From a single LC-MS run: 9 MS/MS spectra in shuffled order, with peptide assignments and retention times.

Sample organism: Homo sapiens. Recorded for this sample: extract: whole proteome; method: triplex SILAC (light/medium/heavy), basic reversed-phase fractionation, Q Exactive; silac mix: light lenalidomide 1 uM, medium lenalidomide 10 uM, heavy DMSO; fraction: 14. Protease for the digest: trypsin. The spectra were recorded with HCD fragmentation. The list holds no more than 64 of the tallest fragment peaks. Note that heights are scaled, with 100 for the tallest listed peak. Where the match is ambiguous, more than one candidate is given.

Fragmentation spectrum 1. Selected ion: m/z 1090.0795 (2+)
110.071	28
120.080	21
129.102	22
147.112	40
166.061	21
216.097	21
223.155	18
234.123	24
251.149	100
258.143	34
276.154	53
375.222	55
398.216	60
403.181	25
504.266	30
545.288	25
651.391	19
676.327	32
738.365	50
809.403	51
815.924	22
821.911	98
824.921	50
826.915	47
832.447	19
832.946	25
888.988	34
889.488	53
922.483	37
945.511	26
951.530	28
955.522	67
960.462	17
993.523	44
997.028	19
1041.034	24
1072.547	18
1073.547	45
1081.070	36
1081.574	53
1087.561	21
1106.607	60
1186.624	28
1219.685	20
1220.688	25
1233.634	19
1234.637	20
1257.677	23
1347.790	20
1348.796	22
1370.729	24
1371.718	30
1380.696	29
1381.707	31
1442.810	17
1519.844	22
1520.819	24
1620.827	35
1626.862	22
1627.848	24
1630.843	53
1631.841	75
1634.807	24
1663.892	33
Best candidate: VSTDLGSGDKILALASFEVEK
Confidence in the match: 0.99
Fragment annotation:
110.071	28	n/a
120.080	21	imm(F)
129.102	22	y1-H2O
147.112	40	y1
166.061	21	n/a
216.097	21	n/a
223.155	18	n/a
234.123	24	n/a
251.149	100	n/a
258.143	34	y2-H2O
276.154	53	y2
375.222	55	y3
398.216	60	n/a
403.181	25	b4
504.266	30	y4
545.288	25	y10-NH3 2+
651.391	19	n/a
676.327	32	n/a
738.365	50	y6
809.403	51	y7
815.924	22	n/a
821.911	98	n/a
824.921	50	n/a
826.915	47	n/a
832.447	19	y16 2+
832.946	25	y16 2+ isotope
888.988	34	y17 2+
889.488	53	y17 2+ isotope
922.483	37	y8
945.511	26	n/a
951.530	28	n/a
955.522	67	n/a
960.462	17	b10
993.523	44	y9
997.028	19	y19 2+
1041.034	24	n/a
1072.547	18	n/a
1073.547	45	b11
1081.070	36	p-H2O 2+
1081.574	53	p-H2O 2+ isotope
1087.561	21	n/a
1106.607	60	y10
1186.624	28	b12
1219.685	20	y11
1220.688	25	y11 isotope
1233.634	19	n/a
1234.637	20	n/a
1257.677	23	b13
1347.790	20	y12
1348.796	22	y12 isotope
1370.729	24	n/a
1371.718	30	n/a
1380.696	29	n/a
1381.707	31	n/a
1442.810	17	n/a
1519.844	22	y14
1520.819	24	n/a
1620.827	35	n/a
1626.862	22	n/a
1627.848	24	n/a
1630.843	53	n/a
1631.841	75	n/a
1634.807	24	n/a
1663.892	33	y16
Recorded at 81.7 min

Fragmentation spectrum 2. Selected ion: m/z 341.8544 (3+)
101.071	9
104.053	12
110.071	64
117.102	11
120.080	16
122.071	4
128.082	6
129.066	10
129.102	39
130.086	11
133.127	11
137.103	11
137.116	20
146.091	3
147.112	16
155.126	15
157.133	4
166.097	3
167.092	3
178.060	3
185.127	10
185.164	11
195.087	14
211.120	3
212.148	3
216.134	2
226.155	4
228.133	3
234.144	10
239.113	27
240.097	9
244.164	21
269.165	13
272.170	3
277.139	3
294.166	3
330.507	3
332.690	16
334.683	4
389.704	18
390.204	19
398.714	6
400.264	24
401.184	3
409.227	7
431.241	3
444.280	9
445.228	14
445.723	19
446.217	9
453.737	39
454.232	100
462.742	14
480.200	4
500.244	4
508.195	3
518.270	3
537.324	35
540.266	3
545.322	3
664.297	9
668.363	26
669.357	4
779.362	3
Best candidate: VQQMHRPK
Confidence in the match: 0.99
Fragment annotation:
101.071	9	imm(Q)
104.053	12	imm(M)
110.071	64	imm(H)
117.102	11	n/a
120.080	16	n/a
122.071	4	n/a
128.082	6	n/a
129.066	10	n/a
129.102	39	y1-H2O
130.086	11	y1-NH3
133.127	11	n/a
137.103	11	n/a
137.116	20	n/a
146.091	3	n/a
147.112	16	y1
155.126	15	n/a
157.133	4	n/a
166.097	3	n/a
167.092	3	n/a
178.060	3	n/a
185.127	10	n/a
185.164	11	n/a
195.087	14	n/a
211.120	3	n/a
212.148	3	n/a
216.134	2	n/a
226.155	4	y2-H2O
228.133	3	b2
234.144	10	n/a
239.113	27	n/a
240.097	9	n/a
244.164	21	y2
269.165	13	y4 2+
272.170	3	n/a
277.139	3	n/a
294.166	3	int. HR
330.507	3	n/a
332.690	16	n/a
334.683	4	y5 2+
389.704	18	n/a
390.204	19	y6-NH3 2+
398.714	6	y6 2+
400.264	24	y3
401.184	3	n/a
409.227	7	n/a
431.241	3	n/a
444.280	9	n/a
445.228	14	n/a
445.723	19	n/a
446.217	9	n/a
453.737	39	n/a
454.232	100	y7-NH3 2+
462.742	14	y7 2+
480.200	4	n/a
500.244	4	n/a
508.195	3	n/a
518.270	3	n/a
537.324	35	y4
540.266	3	n/a
545.322	3	n/a
664.297	9	n/a
668.363	26	y5
669.357	4	n/a
779.362	3	n/a
Recorded at 2.9 min

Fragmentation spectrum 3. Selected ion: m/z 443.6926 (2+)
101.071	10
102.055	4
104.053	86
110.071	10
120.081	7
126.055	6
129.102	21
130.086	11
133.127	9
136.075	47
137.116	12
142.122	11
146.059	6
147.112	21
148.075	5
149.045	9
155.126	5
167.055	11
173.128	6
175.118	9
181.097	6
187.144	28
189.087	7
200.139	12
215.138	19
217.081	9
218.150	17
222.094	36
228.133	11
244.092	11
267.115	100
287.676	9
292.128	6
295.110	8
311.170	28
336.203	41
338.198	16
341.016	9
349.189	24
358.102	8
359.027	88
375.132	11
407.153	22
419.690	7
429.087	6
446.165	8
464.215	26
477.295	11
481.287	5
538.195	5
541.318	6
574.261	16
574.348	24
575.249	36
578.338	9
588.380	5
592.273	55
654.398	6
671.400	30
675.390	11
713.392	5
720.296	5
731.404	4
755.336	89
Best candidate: MYQDMAK
Confidence in the match: 0.99
Fragment annotation:
101.071	10	imm(Q)
102.055	4	n/a
104.053	86	imm(M)
110.071	10	n/a
120.081	7	n/a
126.055	6	n/a
129.102	21	y1-H2O
130.086	11	y1-NH3
133.127	9	n/a
136.075	47	imm(Y)
137.116	12	n/a
142.122	11	n/a
146.059	6	n/a
147.112	21	y1
148.075	5	n/a
149.045	9	n/a
155.126	5	n/a
167.055	11	n/a
173.128	6	n/a
175.118	9	n/a
181.097	6	n/a
187.144	28	n/a
189.087	7	n/a
200.139	12	y2-H2O
215.138	19	n/a
217.081	9	n/a
218.150	17	y2
222.094	36	n/a
228.133	11	n/a
244.092	11	int. QD
267.115	100	a2
287.676	9	n/a
292.128	6	int. YQ
295.110	8	b2
311.170	28	n/a
336.203	41	n/a
338.198	16	n/a
341.016	9	n/a
349.189	24	y3
358.102	8	n/a
359.027	88	n/a
375.132	11	int. QDM
407.153	22	int. YQD
419.690	7	n/a
429.087	6	n/a
446.165	8	n/a
464.215	26	y4
477.295	11	n/a
481.287	5	n/a
538.195	5	b4
541.318	6	n/a
574.261	16	y5-H2O
574.348	24	n/a
575.249	36	y5-NH3
578.338	9	n/a
588.380	5	n/a
592.273	55	y5
654.398	6	n/a
671.400	30	n/a
675.390	11	n/a
713.392	5	n/a
720.296	5	n/a
731.404	4	n/a
755.336	89	y6
Recorded at 20.4 min

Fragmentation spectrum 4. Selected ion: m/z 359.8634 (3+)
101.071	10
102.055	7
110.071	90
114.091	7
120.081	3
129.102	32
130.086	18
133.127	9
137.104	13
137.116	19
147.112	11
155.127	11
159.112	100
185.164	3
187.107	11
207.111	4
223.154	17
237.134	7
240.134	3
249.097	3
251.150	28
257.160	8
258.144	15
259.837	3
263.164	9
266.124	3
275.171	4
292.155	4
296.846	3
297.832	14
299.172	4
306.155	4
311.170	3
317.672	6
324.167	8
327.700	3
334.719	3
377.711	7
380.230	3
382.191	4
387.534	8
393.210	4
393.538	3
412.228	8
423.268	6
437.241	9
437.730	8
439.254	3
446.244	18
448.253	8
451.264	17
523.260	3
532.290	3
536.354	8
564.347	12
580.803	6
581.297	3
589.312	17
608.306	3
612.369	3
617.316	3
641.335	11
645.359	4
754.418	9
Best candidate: SVHLTQHQK
Confidence in the match: 0.99
Fragment annotation:
101.071	10	imm(Q)
102.055	7	n/a
110.071	90	imm(H)
114.091	7	n/a
120.081	3	n/a
129.102	32	y1-H2O
130.086	18	y1-NH3
133.127	9	n/a
137.104	13	n/a
137.116	19	n/a
147.112	11	y1
155.127	11	n/a
159.112	100	a2
185.164	3	n/a
187.107	11	b2
207.111	4	n/a
223.154	17	int. HL-CO
237.134	7	int. VH
240.134	3	n/a
249.097	3	n/a
251.150	28	int. HL
257.160	8	y2-H2O
258.144	15	y2-NH3
259.837	3	n/a
263.164	9	n/a
266.124	3	int. QH
275.171	4	y2
292.155	4	n/a
296.846	3	n/a
297.832	14	y7 3+
299.172	4	n/a
306.155	4	b3-H2O
311.170	3	n/a
317.672	6	n/a
324.167	8	b3
327.700	3	n/a
334.719	3	n/a
377.711	7	y6 2+
380.230	3	n/a
382.191	4	n/a
387.534	8	n/a
393.210	4	b7-H2O 2+
393.538	3	n/a
412.228	8	y3
423.268	6	n/a
437.241	9	y7-H2O 2+
437.730	8	y7-NH3 2+
439.254	3	n/a
446.244	18	y7 2+
448.253	8	n/a
451.264	17	int. VHLT
523.260	3	y4-NH3
532.290	3	n/a
536.354	8	n/a
564.347	12	n/a
580.803	6	n/a
581.297	3	n/a
589.312	17	n/a
608.306	3	n/a
612.369	3	n/a
617.316	3	n/a
641.335	11	y5
645.359	4	n/a
754.418	9	y6
Recorded at 2.7 min

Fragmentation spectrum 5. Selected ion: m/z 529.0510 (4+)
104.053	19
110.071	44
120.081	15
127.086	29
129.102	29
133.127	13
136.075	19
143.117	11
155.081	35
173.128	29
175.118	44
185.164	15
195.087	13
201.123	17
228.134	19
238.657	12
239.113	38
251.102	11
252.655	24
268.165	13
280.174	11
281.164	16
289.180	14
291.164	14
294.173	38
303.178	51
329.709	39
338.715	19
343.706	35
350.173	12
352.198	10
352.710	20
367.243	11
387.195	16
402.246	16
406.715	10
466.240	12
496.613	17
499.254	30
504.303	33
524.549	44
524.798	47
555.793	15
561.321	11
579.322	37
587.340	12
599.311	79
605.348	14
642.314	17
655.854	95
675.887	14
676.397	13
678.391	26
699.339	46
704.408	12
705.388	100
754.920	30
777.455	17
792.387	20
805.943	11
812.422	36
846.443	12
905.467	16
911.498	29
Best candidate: RPLHTVVLSLPERVEPDR
Confidence in the match: 0.99
Fragment annotation:
104.053	19	n/a
110.071	44	imm(H)
120.081	15	n/a
127.086	29	n/a
129.102	29	n/a
133.127	13	n/a
136.075	19	n/a
143.117	11	n/a
155.081	35	n/a
173.128	29	int. TV-CO
175.118	44	y1
185.164	15	n/a
195.087	13	n/a
201.123	17	int. TV
228.134	19	n/a
238.657	12	n/a
239.113	38	int. HT
251.102	11	n/a
252.655	24	b4 2+
268.165	13	n/a
280.174	11	n/a
281.164	16	n/a
289.180	14	n/a
291.164	14	n/a
294.173	38	b5-H2O 2+
303.178	51	b5 2+
329.709	39	n/a
338.715	19	n/a
343.706	35	b6-H2O 2+
350.173	12	n/a
352.198	10	int. LHT
352.710	20	b6 2+
367.243	11	b3
387.195	16	y3
402.246	16	b7 2+
406.715	10	n/a
466.240	12	n/a
496.613	17	n/a
499.254	30	y8 2+
504.303	33	b4
524.549	44	p-H2O 4+
524.798	47	p-NH3 4+
555.793	15	y9 2+
561.321	11	n/a
579.322	37	n/a
587.340	12	b5-H2O
599.311	79	y10 2+
605.348	14	b5
642.314	17	n/a
655.854	95	y11 2+
675.887	14	n/a
676.397	13	n/a
678.391	26	n/a
699.339	46	n/a
704.408	12	n/a
705.388	100	y12 2+
754.920	30	y13 2+
777.455	17	n/a
792.387	20	n/a
805.943	11	n/a
812.422	36	n/a
846.443	12	n/a
905.467	16	n/a
911.498	29	n/a
Recorded at 50.5 min

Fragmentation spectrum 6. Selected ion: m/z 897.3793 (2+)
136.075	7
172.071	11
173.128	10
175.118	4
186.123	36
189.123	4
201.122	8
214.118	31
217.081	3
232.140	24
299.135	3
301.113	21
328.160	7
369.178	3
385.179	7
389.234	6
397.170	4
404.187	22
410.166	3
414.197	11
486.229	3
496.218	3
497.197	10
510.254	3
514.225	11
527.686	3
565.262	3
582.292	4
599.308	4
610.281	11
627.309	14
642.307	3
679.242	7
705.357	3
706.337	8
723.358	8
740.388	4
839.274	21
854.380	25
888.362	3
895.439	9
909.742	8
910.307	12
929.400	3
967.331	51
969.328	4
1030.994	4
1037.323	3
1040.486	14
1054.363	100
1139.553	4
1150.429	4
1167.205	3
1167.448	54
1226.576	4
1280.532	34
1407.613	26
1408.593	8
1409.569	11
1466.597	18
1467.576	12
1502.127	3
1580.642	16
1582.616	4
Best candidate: NVNGELLSGAC(+57.02)C(+57.02)DGDGR
Confidence in the match: 0.99
Fragment annotation:
136.075	7	n/a
172.071	11	int. NG
173.128	10	int. LS-CO
175.118	4	y1
186.123	36	a2
189.123	4	n/a
201.122	8	int. LS
214.118	31	b2
217.081	3	n/a
232.140	24	y2
299.135	3	n/a
301.113	21	int. NGE
328.160	7	b3
369.178	3	n/a
385.179	7	b4
389.234	6	n/a
397.170	4	n/a
404.187	22	y4
410.166	3	n/a
414.197	11	int. NGEL
486.229	3	a5
496.218	3	b5-H2O
497.197	10	b5-NH3
510.254	3	n/a
514.225	11	b5
527.686	3	y10 2+
565.262	3	n/a
582.292	4	n/a
599.308	4	a6
610.281	11	b6-NH3
627.309	14	b6
642.307	3	n/a
679.242	7	y6
705.357	3	n/a
706.337	8	n/a
723.358	8	b7-NH3
740.388	4	b7
839.274	21	y7
854.380	25	n/a
888.362	3	n/a
895.439	9	n/a
909.742	8	n/a
910.307	12	y8
929.400	3	n/a
967.331	51	y9
969.328	4	n/a
1030.994	4	n/a
1037.323	3	n/a
1040.486	14	n/a
1054.363	100	y10
1139.553	4	n/a
1150.429	4	y11-NH3
1167.205	3	n/a
1167.448	54	y11
1226.576	4	n/a
1280.532	34	y12
1407.613	26	n/a
1408.593	8	n/a
1409.569	11	y13
1466.597	18	y14
1467.576	12	n/a
1502.127	3	n/a
1580.642	16	y15
1582.616	4	n/a
Recorded at 42.7 min

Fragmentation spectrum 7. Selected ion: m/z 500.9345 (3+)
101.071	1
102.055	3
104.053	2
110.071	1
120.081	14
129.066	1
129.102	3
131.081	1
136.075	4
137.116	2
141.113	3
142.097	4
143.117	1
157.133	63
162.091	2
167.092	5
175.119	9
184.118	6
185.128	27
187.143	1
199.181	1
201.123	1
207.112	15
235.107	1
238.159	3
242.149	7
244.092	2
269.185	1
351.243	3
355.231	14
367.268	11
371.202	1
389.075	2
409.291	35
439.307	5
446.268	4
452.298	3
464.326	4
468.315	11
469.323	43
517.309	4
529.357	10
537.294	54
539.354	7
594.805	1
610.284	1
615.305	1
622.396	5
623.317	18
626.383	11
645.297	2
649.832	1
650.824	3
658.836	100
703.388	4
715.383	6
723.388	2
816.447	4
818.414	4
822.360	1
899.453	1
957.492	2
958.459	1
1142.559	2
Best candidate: ALAGDVRDWASAIR
Confidence in the match: 0.99
Fragment annotation:
101.071	1	int. AG-CO
102.055	3	n/a
104.053	2	n/a
110.071	1	n/a
120.081	14	n/a
129.066	1	int. AG
129.102	3	n/a
131.081	1	n/a
136.075	4	n/a
137.116	2	n/a
141.113	3	n/a
142.097	4	n/a
143.117	1	n/a
157.133	63	a2
162.091	2	n/a
167.092	5	n/a
175.119	9	y1
184.118	6	n/a
185.128	27	b2
187.143	1	n/a
199.181	1	n/a
201.123	1	n/a
207.112	15	n/a
235.107	1	n/a
238.159	3	n/a
242.149	7	int. LAG
244.092	2	int. AGD
269.185	1	n/a
351.243	3	n/a
355.231	14	n/a
367.268	11	n/a
371.202	1	int. DVR
389.075	2	n/a
409.291	35	n/a
439.307	5	n/a
446.268	4	y4
452.298	3	n/a
464.326	4	n/a
468.315	11	n/a
469.323	43	n/a
517.309	4	y5
529.357	10	n/a
537.294	54	y9 2+
539.354	7	n/a
594.805	1	y10 2+
610.284	1	n/a
615.305	1	n/a
622.396	5	n/a
623.317	18	y11 2+
626.383	11	n/a
645.297	2	n/a
649.832	1	y12-H2O 2+
650.824	3	n/a
658.836	100	y12 2+
703.388	4	y6
715.383	6	y13 2+
723.388	2	n/a
816.447	4	n/a
818.414	4	y7
822.360	1	n/a
899.453	1	n/a
957.492	2	y8-NH3
958.459	1	n/a
1142.559	2	b11
Recorded at 65.4 min

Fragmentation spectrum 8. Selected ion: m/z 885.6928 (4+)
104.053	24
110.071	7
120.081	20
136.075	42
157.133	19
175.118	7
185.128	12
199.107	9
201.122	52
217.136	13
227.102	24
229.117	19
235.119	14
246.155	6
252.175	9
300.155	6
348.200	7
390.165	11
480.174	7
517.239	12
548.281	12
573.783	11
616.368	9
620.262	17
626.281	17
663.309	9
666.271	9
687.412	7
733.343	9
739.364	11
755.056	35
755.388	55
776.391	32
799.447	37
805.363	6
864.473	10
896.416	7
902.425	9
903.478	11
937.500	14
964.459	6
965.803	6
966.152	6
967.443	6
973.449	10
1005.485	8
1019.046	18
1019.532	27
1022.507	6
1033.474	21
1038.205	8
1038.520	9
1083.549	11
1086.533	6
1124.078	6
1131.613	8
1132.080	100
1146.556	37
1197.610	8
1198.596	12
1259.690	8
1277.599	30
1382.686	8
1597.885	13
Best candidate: DIAEPHIPC(+57.02)LMPEYFEPQIKDISEAALKER
Confidence in the match: 0.99
Fragment annotation:
104.053	24	imm(M)
110.071	7	imm(H)
120.081	20	imm(F)
136.075	42	imm(Y)
157.133	19	int. IA-CO
175.118	7	y1
185.128	12	int. IA
199.107	9	int. EP-CO
201.122	52	a2
217.136	13	n/a
227.102	24	int. EP
229.117	19	b2
235.119	14	int. PH
246.155	6	n/a
252.175	9	n/a
300.155	6	b3
348.200	7	int. PHI
390.165	11	int. PEY
480.174	7	n/a
517.239	12	b9 2+
548.281	12	n/a
573.783	11	b10 2+
616.368	9	n/a
620.262	17	n/a
626.281	17	n/a
663.309	9	b6
666.271	9	int. PEYFE
687.412	7	y6
733.343	9	n/a
739.364	11	n/a
755.056	35	y19 3+
755.388	55	y19 3+ isotope
776.391	32	b7
799.447	37	y14 2+
805.363	6	n/a
864.473	10	n/a
896.416	7	n/a
902.425	9	n/a
903.478	11	y8
937.500	14	y16 2+
964.459	6	n/a
965.803	6	n/a
966.152	6	n/a
967.443	6	n/a
973.449	10	n/a
1005.485	8	a9
1019.046	18	n/a
1019.532	27	n/a
1022.507	6	n/a
1033.474	21	b9
1038.205	8	n/a
1038.520	9	n/a
1083.549	11	y18 2+
1086.533	6	n/a
1124.078	6	n/a
1131.613	8	n/a
1132.080	100	y19 2+
1146.556	37	b10
1197.610	8	y20 2+
1198.596	12	n/a
1259.690	8	y11
1277.599	30	b11
1382.686	8	y23 2+
1597.885	13	y14
Recorded at 92.1 min

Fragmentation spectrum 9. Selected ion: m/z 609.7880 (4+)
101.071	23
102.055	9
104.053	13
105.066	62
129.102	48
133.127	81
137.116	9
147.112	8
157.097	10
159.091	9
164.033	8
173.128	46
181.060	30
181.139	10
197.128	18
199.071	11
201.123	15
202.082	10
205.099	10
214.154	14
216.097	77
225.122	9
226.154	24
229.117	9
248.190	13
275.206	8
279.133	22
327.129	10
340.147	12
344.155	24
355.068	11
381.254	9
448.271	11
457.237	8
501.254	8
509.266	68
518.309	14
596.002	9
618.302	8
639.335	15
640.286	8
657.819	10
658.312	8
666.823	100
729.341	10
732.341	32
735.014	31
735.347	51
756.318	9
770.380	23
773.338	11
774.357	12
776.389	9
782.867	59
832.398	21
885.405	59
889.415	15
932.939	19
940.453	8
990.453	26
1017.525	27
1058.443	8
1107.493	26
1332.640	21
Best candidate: SQQLDSNVTMPKSEDEEGWKK
Confidence in the match: 0.99
Fragment annotation:
101.071	23	imm(Q)
102.055	9	imm(E)
104.053	13	imm(M)
105.066	62	n/a
129.102	48	y1-H2O
133.127	81	n/a
137.116	9	n/a
147.112	8	y1
157.097	10	n/a
159.091	9	imm(W)
164.033	8	n/a
173.128	46	int. VT-CO
181.060	30	n/a
181.139	10	n/a
197.128	18	n/a
199.071	11	b2-NH3
201.123	15	int. VT
202.082	10	int. SN
205.099	10	n/a
214.154	14	n/a
216.097	77	b2
225.122	9	n/a
226.154	24	int. PK
229.117	9	int. LD
248.190	13	n/a
275.206	8	y2
279.133	22	n/a
327.129	10	b3-NH3
340.147	12	n/a
344.155	24	b3
355.068	11	n/a
381.254	9	n/a
448.271	11	n/a
457.237	8	b4
501.254	8	n/a
509.266	68	n/a
518.309	14	y4
596.002	9	n/a
618.302	8	y10 2+
639.335	15	n/a
640.286	8	n/a
657.819	10	y11-H2O 2+
658.312	8	y11-NH3 2+
666.823	100	y11 2+
729.341	10	n/a
732.341	32	y12 2+
735.014	31	n/a
735.347	51	n/a
756.318	9	b7-NH3
770.380	23	n/a
773.338	11	b7
774.357	12	y13-NH3 2+
776.389	9	y6
782.867	59	y13 2+
832.398	21	y14 2+
885.405	59	n/a
889.415	15	y15 2+
932.939	19	y16 2+
940.453	8	n/a
990.453	26	y17 2+
1017.525	27	n/a
1058.443	8	n/a
1107.493	26	y9
1332.640	21	y11
Recorded at 40.3 min